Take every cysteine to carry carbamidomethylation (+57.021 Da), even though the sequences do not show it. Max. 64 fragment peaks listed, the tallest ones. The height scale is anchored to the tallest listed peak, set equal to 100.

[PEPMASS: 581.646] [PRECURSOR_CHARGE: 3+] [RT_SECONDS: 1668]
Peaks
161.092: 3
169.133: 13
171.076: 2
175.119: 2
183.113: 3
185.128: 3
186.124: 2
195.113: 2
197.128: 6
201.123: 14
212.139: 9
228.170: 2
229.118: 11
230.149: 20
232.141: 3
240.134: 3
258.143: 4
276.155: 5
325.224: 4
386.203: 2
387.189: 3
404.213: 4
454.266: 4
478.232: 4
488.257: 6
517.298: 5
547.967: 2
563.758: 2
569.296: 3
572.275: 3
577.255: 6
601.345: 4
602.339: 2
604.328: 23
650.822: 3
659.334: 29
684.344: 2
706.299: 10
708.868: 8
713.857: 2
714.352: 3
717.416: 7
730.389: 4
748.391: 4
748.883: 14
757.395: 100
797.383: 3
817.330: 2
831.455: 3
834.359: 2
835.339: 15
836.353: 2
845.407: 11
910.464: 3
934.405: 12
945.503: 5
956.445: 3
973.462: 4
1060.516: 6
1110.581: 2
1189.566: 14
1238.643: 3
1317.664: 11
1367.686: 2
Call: TKPVKEDNNLSLQEK
Estimated confidence: confident
Modified residues: none
Molecular formula: C74H127N21O27
Calculated mass: 1741.9210 Da
Bonds covered: 13 of 14
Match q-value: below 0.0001
Precursor neutral mass: 1741.916 Da
Assignments:
- 757.40: y13^2+
- 659.33: y11^2+
- 604.33: y5
- 230.15: b2
- 201.12: internal LS
- 748.88: y13-NH3^2+
- 1189.57: y10
- 169.13: internal PV-CO
- 1317.66: y11
- 212.14: b2-H2O
- 708.87: y12^2+
- 717.42: y6
- 197.13: internal PV
- 1060.52: y9
- 276.16: y2
- 517.30: y4
- 945.50: y8
- 258.14: y2-H2O
- 748.39: y13-H2O^2+
- 325.22: internal KPV
- 454.27: internal PVKE
- 404.21: y3
- 183.11: internal LS-H2O
- 387.19: y3-NH3
- 569.30: internal PVKED
- 831.46: y7
- 650.82: y11-NH3^2+
- 386.20: y3-H2O
- 547.97: y14^3+
- 228.17: internal VK

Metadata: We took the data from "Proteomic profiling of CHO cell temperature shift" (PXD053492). Biological source: Cricetulus griseus. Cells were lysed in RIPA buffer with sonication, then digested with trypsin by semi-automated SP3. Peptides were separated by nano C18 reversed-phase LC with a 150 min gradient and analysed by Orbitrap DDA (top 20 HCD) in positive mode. Peptides were generated by digestion with trypsin. Run on Orbitrap Eclipse, fragmented with HCD.